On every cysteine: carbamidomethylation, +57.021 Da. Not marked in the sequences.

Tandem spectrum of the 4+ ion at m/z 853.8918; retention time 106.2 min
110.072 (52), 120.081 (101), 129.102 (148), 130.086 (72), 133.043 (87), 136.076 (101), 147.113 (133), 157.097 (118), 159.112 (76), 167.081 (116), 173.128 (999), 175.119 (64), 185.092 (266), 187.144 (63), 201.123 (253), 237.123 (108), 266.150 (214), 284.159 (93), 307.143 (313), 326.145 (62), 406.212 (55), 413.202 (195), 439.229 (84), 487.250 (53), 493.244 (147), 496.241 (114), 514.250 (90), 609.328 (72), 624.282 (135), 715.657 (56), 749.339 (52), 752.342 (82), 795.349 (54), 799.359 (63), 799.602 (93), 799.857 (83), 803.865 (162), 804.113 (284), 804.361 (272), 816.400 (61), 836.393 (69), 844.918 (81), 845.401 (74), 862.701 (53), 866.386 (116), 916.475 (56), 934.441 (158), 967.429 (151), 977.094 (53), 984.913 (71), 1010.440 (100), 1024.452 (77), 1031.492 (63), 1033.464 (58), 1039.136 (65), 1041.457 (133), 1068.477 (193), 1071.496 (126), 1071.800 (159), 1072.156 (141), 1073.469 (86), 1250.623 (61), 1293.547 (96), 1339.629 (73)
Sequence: SLPSVETLGCTSVICSDKTGTLTTNQMSVCK and a calcium ion in place of two protons (+37.947 Da), position not fixed by the fragments 90%
Explained peaks:
y1	147.113
y2	307.143
y3	406.212
y4	493.244
y5	624.282
y6	752.342
y7	866.386
y8	967.429
y9	1068.477
y12	1339.629
y17^2	984.913
y18^2	1041.457
y23^2	1293.547
y23^3	862.701
y26^3	977.094
y28^3	1039.136
y29^3	1071.496
y29^4	803.865
b2	201.123
y1-H2O	129.102
y1-NH3	130.086
a2	173.128
internal PS-CO	157.097
internal PS-H2O	167.081
internal PS	185.092
internal PSV-H2O	266.150
internal PSV	284.159
internal PSVE	413.202
internal PSVET	514.250
immonium C(cam)	133.043
y29^4 M+1	804.113
y29^4 M+2	804.361

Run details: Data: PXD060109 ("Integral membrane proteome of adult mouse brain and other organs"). Sample source (organism): Mus musculus. The sample: genotype: wild type; material: skeletal muscle; extract: integral membrane fraction (carbonate-extracted); time: adult. Protease for the digest: trypsin.